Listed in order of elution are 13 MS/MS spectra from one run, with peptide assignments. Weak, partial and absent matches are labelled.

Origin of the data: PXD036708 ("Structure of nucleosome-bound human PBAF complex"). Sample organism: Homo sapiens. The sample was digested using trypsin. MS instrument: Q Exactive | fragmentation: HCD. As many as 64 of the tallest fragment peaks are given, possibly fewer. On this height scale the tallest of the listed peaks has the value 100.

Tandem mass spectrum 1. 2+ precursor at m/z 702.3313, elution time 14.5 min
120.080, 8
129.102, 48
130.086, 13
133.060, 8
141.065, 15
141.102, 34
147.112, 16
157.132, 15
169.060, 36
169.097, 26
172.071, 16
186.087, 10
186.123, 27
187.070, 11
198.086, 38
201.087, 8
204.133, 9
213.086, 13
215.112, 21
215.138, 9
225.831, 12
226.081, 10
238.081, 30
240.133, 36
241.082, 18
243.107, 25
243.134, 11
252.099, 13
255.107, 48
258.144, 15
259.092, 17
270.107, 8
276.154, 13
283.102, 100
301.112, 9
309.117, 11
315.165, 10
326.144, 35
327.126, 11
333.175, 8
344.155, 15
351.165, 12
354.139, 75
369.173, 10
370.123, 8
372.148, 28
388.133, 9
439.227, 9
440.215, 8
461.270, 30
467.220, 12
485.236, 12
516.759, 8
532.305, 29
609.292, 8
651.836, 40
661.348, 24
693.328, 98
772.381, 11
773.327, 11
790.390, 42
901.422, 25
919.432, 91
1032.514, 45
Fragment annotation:
129.102 y1-H2O
130.086 y1-NH3
147.112 y1
169.060 b2-H2O
172.071 internal GGG
186.087 internal GGA
187.070 b2
201.087 internal EA
215.138 internal IE-CO
226.081 b3-H2O
241.082 internal EE-H2O
243.107 internal GGGA
243.134 internal IE
258.144 y2-H2O
259.092 internal EE
276.154 y2
283.102 b4-H2O
301.112 b4
315.165 internal K[+57.0215]E
344.155 a5
354.139 b5-H2O
370.123 internal EEE-H2O
372.148 b5
388.133 internal EEE
461.270 y3
467.220 b6-H2O
485.236 b6
516.759 y8 2+
532.305 y4
661.348 y5
693.328 precursor-H2O 2+
772.381 y6-H2O
790.390 y6
901.422 y7-H2O
919.432 y7
1032.514 y8
Sequence: EGGGAIEEEAK[+57.0215]EK 0.65 / EGGGAIEEEAKE[+57.0215]K 0.05
The site of the modification is ambiguous.

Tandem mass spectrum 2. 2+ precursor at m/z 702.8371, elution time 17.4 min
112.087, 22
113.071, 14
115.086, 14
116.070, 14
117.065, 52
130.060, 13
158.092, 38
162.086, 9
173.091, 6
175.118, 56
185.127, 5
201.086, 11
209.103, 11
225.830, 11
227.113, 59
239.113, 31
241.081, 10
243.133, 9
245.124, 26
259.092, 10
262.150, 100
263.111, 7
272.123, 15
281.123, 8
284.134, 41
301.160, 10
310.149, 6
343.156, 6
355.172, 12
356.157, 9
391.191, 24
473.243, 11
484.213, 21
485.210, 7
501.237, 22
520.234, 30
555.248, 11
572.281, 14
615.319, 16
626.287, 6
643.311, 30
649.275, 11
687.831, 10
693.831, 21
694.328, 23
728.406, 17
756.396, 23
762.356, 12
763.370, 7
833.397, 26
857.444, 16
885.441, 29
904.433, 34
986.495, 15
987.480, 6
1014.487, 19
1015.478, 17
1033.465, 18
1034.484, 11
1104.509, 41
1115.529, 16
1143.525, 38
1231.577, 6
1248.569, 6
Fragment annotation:
112.087 immonium R-NH3
117.065 a1
158.092 y1-NH3
173.091 internal AE-CO
175.118 y1
185.127 internal AL
201.086 internal AE
241.081 internal EE-H2O
243.133 internal LE
245.124 y2-NH3
259.092 internal EE
262.150 y2
272.123 internal AEA
284.134 b2-NH3
301.160 b2
343.156 internal AEAA
355.172 b3-NH3
391.191 y3
473.243 a4
484.213 b4-NH3
501.237 b4
520.234 y4
555.248 b5-NH3
572.281 b5
615.319 a6
626.287 b6-NH3
643.311 b6
649.275 y5
693.831 precursor-H2O 2+
694.328 precursor-NH3 2+
728.406 a7
756.396 b7
762.356 y6
833.397 y7
857.444 a8
885.441 b8
904.433 y8
1014.487 b9
1033.465 y9
1104.509 y10
1115.529 a10
1143.525 b10
Sequence: [+57.0215]-SRAEAALEEESR 0.75

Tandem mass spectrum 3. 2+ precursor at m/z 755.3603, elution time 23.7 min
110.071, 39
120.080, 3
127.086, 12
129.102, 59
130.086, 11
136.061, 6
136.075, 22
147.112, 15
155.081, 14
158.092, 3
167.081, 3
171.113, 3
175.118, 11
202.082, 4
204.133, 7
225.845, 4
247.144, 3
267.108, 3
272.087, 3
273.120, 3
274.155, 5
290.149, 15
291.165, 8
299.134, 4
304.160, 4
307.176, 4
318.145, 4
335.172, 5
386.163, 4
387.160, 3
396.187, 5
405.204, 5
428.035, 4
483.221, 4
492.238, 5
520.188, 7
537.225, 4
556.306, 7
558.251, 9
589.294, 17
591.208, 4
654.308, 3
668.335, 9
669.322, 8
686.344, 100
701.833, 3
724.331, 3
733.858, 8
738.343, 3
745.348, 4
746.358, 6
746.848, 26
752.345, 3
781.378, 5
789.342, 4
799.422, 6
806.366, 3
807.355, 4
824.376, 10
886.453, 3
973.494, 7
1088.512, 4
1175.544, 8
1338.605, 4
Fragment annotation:
129.102 y1-H2O
130.086 y1-NH3
136.075 immonium Y
147.112 y1
202.082 internal SN
204.133 y2
291.165 y3
299.134 internal PSN
307.176 a2
318.145 b2-NH3
335.172 b2
386.163 internal PSNS
396.187 internal PPSN
405.204 y4
492.238 y5
537.225 b4
589.294 y6
668.335 y7-H2O
669.322 y7-NH3
686.344 y7
746.358 precursor-H2O 2+
746.848 precursor-NH3 2+
799.422 y8
806.366 b7-H2O
807.355 b7-NH3
824.376 b7
886.453 y9
973.494 y10
1088.512 y11
1175.544 y12
1338.605 y13
Sequence: [+43.0058]-KYSDSSLPPSNSGK 0.80 / K[+43.0058]YSDSSLPPSNSGK 0.10
The site of the modification is ambiguous.

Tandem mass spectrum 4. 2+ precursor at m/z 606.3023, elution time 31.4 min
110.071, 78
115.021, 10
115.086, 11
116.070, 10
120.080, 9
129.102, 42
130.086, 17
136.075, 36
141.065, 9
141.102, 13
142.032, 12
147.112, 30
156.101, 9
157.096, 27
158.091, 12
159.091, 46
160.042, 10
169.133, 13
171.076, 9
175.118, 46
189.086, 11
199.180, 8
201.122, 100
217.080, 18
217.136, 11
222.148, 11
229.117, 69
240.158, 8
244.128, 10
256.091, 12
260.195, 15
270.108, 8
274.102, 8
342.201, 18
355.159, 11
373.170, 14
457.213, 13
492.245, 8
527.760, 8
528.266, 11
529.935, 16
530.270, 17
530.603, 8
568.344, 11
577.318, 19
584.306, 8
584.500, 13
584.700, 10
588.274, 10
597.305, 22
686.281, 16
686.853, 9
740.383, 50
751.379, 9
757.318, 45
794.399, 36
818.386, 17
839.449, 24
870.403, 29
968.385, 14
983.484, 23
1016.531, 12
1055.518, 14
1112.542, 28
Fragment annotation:
158.091 y1-NH3
175.118 y1
201.122 a2
229.117 b2
342.201 b3
457.213 y4
492.245 y9 2+
686.281 y6
757.318 y7
870.403 y8
983.484 y9
Sequence: VEIIANDQGN[-17.0265]R 0.30 / VEILANDQGN[-17.0265]R 0.30 / VEIIANDQ[-17.0265]GNR 0.10 / VEIIAN[-17.0265]DQGNR 0.05

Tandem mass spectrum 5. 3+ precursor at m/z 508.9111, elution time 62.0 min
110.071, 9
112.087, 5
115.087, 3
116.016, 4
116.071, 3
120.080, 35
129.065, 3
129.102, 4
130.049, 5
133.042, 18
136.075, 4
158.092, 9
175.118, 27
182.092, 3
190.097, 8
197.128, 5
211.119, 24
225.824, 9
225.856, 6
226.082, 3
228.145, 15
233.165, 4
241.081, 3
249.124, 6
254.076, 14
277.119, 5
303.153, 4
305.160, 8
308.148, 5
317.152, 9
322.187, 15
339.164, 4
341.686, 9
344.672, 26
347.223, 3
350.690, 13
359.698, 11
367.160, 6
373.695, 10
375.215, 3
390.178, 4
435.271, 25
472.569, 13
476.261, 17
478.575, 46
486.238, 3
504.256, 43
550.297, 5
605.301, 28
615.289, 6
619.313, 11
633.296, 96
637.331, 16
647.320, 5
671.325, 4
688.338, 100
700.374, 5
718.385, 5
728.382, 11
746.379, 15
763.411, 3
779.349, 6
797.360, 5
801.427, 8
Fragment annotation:
112.087 immonium R-NH3
120.080 immonium F
133.042 immonium C(cam)
158.092 y1-NH3
175.118 y1
211.119 b2-NH3
228.145 b2
249.124 internal FE-CO
277.119 internal FE
305.160 y2-NH3
308.148 b5-H2O 2+
317.152 b5 2+
322.187 y2
347.223 a3
373.695 b6 2+
375.215 b3
390.178 y6 2+
435.271 y3
476.261 a4
504.256 b4
550.297 y4
605.301 a5
615.289 b5-H2O
619.313 y5
633.296 b5
718.385 a6
746.379 b6
779.349 y6
Sequence: ARFEELC[+57.0215]S[-18.0106]DLFR 0.85 / ARFEELC[+57.0215]SD[-18.0106]LFR 0.05
The site of the modification is ambiguous.

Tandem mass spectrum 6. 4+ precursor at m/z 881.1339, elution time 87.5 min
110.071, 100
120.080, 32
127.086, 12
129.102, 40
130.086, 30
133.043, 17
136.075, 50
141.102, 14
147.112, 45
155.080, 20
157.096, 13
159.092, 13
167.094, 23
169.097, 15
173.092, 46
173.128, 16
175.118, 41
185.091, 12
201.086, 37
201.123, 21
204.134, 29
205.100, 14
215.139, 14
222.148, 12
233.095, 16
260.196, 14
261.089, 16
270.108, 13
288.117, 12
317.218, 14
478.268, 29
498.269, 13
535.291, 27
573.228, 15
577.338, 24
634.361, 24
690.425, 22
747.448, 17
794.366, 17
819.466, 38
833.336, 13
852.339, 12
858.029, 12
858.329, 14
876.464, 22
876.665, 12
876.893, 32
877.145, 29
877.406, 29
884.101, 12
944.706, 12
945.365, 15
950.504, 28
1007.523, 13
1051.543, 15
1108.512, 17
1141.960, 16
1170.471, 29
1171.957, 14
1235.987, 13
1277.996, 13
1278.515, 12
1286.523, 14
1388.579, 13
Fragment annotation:
110.071 immonium H
129.102 y1-H2O
130.086 y1-NH3
133.043 immonium C(cam)
147.112 y1
157.096 internal PS-CO
173.092 a2
173.128 internal SL-CO
185.091 internal PS
201.086 b2
201.123 internal SL
205.100 internal MT-CO
233.095 internal MT
260.196 y2
261.089 internal ME
270.108 b3-H2O
288.117 b3
478.268 y4
573.228 internal PSC[+57.0215]LD
577.338 y5
690.425 y6
819.466 y7
876.893 precursor-NH3 4+
877.145 precursor-NH3 4+ M+1
944.706 b24 3+
950.504 y8
1051.543 y9
1170.471 b20 2+
1235.987 b21 2+
1277.996 b22-NH3 2+
1286.523 b22 2+
Sequence: AESLIH[+57.0215]C[+57.0215]SQC[+57.0215]ENSGHPSC[+57.0215]LDMTMELVSMIK 0.15 / AESLIHC[+57.0215]SQC[+57.0215]ENSGH[+57.0215]PSC[+57.0215]LDMTMELVSMIK 0.10 / AESLIHC[+57.0215]SQC[+57.0215]ENSGHPSC[+57.0215]LDM[+57.0215]TMELVSMIK 0.05
The site of the modification is ambiguous.

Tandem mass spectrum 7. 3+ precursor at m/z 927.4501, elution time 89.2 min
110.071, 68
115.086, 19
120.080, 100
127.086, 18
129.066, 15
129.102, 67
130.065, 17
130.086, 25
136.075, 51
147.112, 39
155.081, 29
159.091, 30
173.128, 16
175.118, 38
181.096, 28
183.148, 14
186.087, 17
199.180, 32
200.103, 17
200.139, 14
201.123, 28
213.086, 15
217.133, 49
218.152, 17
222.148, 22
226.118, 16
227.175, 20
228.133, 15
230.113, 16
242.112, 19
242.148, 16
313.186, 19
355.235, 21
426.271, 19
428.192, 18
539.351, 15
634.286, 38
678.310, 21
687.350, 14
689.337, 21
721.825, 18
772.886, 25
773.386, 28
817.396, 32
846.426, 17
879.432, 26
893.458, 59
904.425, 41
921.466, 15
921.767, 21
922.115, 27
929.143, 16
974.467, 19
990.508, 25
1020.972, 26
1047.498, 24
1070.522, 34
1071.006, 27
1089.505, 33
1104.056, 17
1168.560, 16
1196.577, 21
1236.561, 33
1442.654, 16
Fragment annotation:
120.080 immonium F
129.102 y1-H2O
130.086 y1-NH3
147.112 y1
159.091 immonium W
186.087 internal GAG
200.139 y2-H2O
201.123 y2-NH3
218.152 y2
242.112 b3
428.192 b5-H2O
687.350 b7
689.337 y6
772.886 b14 2+
773.386 b14 2+ M+1
817.396 y8
846.426 b15 2+
879.432 y24 3+
904.425 y9
921.767 precursor-NH3 3+
990.508 b9
1047.498 y19 2+
1070.522 b10-NH3
1089.505 y11
1104.056 y20 2+
1196.577 y22 2+
1236.561 y12
Sequence: SGPFGQIFRPD[-18.0106]NFVFGQSGAGNNWAK 0.35

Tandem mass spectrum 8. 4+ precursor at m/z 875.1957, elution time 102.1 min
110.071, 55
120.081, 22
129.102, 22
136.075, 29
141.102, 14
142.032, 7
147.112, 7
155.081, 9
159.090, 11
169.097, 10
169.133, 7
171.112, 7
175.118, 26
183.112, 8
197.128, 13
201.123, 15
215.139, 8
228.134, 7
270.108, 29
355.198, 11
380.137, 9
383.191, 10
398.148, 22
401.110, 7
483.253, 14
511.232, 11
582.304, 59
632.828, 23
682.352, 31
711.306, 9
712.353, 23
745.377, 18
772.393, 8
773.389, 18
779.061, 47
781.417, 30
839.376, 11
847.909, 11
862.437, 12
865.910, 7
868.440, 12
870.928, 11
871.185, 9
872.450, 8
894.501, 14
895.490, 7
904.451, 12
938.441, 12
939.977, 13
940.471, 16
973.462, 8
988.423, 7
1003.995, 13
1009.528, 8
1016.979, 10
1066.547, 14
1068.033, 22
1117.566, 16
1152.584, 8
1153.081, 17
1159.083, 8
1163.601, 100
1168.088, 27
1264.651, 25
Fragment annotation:
110.071 immonium H
136.075 immonium Y
155.081 internal PG
175.118 y1
183.112 internal VT-H2O
201.123 internal VT
228.134 internal QV
270.108 internal PGD
355.198 internal VTPG
380.137 b3-H2O
383.191 internal PGDI
398.148 b3
511.232 b4
582.304 y11 2+
632.828 y12 2+
682.352 y6
711.306 b6
712.353 b18 3+
745.377 b19 3+
779.061 b20 3+
781.417 y7
839.376 b7
847.909 b14 2+
894.501 y8
904.451 b15 2+
938.441 b8
939.977 b16 2+
940.471 b16 2+ M+1
1003.995 b17 2+
1009.528 y9
1066.547 y10
1068.033 b18 2+
1117.566 b19 2+
1159.083 b20-H2O 2+
1163.601 y11
1168.088 b20 2+
1264.651 y12
Sequence: EMHLAEQVTNNLK[+57.0215]ELAQQVTPGDIVSTYGVR 0.50 / EMHLAEQVTNNLKE[+57.0215]LAQQVTPGDIVSTYGVR 0.15
The site of the modification is ambiguous.

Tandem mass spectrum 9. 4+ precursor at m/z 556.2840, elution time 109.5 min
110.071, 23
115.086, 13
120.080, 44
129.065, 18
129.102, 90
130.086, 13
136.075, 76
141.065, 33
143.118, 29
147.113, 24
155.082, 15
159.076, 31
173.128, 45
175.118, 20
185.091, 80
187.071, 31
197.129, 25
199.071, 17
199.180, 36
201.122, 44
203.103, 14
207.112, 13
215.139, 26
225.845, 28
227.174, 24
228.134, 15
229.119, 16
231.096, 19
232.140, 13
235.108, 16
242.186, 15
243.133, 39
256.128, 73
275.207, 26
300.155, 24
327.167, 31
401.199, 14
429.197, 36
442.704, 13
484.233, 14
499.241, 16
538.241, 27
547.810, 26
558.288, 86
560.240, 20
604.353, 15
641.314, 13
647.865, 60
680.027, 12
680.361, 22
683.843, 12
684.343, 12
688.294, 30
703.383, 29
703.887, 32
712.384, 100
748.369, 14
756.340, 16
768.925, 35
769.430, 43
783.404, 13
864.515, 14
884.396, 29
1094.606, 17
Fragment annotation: none made
Sequence: no confident match

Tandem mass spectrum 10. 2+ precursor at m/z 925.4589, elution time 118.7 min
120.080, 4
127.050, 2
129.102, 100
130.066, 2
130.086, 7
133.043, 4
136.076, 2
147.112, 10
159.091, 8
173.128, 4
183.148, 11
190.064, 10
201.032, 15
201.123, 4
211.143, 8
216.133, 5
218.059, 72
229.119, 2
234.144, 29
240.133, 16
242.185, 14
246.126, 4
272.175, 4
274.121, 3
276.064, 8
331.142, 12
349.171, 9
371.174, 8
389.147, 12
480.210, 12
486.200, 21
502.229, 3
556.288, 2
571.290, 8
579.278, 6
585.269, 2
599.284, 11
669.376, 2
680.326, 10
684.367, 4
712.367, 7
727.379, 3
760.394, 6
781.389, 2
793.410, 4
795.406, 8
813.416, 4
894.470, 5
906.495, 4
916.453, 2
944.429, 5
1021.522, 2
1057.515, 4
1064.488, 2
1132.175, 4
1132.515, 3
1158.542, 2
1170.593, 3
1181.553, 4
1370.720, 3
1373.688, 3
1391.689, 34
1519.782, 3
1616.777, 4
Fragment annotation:
129.102 y1-H2O
130.086 y1-NH3
133.043 immonium C(cam)
147.112 y1
173.128 internal TV-CO
183.148 internal PL-CO
190.064 a2
201.123 internal TV
211.143 internal PL
216.133 y2-H2O
218.059 b2
229.119 internal DL
234.144 y2
242.185 internal IK
246.126 internal C[+57.0215]I-CO
274.121 internal C[+57.0215]I
276.064 internal C[+57.0215]D
331.142 b3
349.171 y3
371.174 internal PLC[+57.0215]
389.147 internal LC[+57.0215]D
480.210 y4
486.200 internal PLC[+57.0215]D
502.229 internal LC[+57.0215]DL
556.288 b5
579.278 y5
599.284 internal PLC[+57.0215]DL
669.376 b6
680.326 y6
712.367 internal PLC[+57.0215]DLL
760.394 y13 2+
793.410 y7
906.495 y8
916.453 precursor-H2O 2+
944.429 b8
1021.522 y9
1057.515 b9
1170.593 b10
1181.553 y10
1370.720 b12
1373.688 y12-H2O
1391.689 y12
1519.782 y13
1616.777 b14
Sequence: GC[+57.0215]IKPLC[+57.0215]DLLTVMDSK 0.99
Termini: one end was not made by the enzyme

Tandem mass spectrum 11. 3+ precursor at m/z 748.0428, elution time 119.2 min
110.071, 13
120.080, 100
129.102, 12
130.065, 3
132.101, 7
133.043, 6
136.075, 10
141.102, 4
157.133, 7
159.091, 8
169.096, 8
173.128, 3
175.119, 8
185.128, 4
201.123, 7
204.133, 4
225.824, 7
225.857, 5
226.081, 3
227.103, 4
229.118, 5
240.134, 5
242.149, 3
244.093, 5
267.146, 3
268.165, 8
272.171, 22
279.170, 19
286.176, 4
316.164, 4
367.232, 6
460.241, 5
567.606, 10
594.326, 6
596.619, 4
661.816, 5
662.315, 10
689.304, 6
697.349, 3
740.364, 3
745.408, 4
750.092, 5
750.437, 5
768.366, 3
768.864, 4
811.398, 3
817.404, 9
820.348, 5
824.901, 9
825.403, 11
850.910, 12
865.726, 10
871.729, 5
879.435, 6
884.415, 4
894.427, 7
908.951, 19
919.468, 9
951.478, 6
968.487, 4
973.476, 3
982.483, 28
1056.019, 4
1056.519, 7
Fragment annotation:
110.071 immonium H
120.080 immonium F
132.101 y1
136.075 immonium Y
141.102 internal PA-CO
169.096 internal PA
240.134 b2-H2O
279.170 y2
316.164 internal PAF
594.326 y5
768.366 b12 2+
768.864 b12 2+ M+1
824.901 b13 2+
825.403 b13 2+ M+1
908.951 b15 2+
973.476 b16-H2O 2+
982.483 b16 2+
1056.019 b17 2+
1056.519 b17 2+ M+1
Sequence: EKLTELMFEHYNIPAFFL 0.75

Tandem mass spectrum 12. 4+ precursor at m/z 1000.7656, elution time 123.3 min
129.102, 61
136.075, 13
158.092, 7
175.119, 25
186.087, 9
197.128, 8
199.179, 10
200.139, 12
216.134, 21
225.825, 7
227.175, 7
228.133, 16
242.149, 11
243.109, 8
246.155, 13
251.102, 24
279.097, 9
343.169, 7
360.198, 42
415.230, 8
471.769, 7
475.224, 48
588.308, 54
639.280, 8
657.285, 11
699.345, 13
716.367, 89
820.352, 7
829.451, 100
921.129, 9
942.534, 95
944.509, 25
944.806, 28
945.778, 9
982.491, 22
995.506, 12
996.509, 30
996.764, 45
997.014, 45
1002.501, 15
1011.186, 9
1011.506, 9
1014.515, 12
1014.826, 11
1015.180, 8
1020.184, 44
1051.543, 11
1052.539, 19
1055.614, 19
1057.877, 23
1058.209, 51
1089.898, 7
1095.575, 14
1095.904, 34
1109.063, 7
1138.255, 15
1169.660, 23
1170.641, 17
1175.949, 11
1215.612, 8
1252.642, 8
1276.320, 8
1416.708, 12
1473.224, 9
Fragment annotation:
136.075 immonium Y
158.092 y1-NH3
175.119 y1
186.087 internal NA
199.179 internal IL-CO
200.139 internal NI-CO
227.175 internal IL
228.133 internal NI
242.149 internal LQ
243.109 internal QN
246.155 y2
251.102 a2
279.097 b2
343.169 y3-NH3
360.198 y3
415.230 y7 2+
471.769 y8 2+
475.224 y4
588.308 y5
699.345 y6-NH3
716.367 y6
829.451 y7
942.534 y8
1055.614 y9
1169.660 y10
Sequence: DYSQYYRTIEELQNKILTATVDNANILLQIDNAR picked at isotope +1 0.80

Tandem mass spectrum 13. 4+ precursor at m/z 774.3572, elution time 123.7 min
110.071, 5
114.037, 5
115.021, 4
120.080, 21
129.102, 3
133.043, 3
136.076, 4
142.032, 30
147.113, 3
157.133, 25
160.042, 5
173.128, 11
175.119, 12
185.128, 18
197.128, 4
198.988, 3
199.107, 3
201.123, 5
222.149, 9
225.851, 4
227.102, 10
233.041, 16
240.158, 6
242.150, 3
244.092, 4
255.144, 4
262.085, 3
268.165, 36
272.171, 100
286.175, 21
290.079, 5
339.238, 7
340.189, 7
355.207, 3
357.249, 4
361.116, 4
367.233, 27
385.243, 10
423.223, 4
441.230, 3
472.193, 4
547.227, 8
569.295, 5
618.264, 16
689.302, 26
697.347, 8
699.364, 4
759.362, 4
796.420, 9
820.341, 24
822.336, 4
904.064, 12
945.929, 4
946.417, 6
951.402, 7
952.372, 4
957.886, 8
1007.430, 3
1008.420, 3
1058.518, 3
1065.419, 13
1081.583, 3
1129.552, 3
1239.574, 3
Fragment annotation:
110.071 immonium H
120.080 immonium F
133.043 immonium C(cam)
157.133 a2
175.119 y1
185.128 b2
268.165 b3-H2O
286.175 b3
357.249 a4
367.233 b4-H2O
385.243 b4
441.230 internal PELT
569.295 internal PELTQ
697.347 internal PELTQQ
904.064 y23 3+
957.886 y16 2+
1007.430 y17 2+
1081.583 b10
Sequence: ALTVPELTQQVFDAKNMMAAC[+57.0215]DPRHGR with a calcium ion in place of two protons (+37.947 Da) (unlocalised) 0.40